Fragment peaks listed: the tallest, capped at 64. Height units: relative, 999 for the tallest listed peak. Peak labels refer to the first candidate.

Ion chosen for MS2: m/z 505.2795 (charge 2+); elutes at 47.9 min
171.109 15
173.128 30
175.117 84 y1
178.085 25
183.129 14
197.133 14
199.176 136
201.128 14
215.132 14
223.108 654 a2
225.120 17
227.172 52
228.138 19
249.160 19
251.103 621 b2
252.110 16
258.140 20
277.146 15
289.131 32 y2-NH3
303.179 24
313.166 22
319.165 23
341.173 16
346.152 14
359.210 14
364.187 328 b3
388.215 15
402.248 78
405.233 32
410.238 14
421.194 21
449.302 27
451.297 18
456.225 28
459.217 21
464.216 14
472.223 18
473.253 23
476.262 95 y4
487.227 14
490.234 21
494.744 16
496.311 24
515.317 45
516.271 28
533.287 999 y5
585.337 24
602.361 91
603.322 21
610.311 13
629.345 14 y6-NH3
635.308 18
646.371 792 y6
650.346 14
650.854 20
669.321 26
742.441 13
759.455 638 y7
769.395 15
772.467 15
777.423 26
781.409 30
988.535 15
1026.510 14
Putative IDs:
1. SYLIGAVMR: 99%
Calculated mass: 1008.5426 Da; Precursor error: +1.8 ppm; Explained intensity: 76%; Backbone bonds with an ion: 5 of 8; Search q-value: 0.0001; Taxon: Toxoplasma gondii; Measured neutral mass: 1008.544 Da

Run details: Derived from Toxoplasma gondii ME49. Sample details: extract: streptavidin enrichment of biotinylated proteins, in-gel tryptic digest. For digestion, trypsin was used.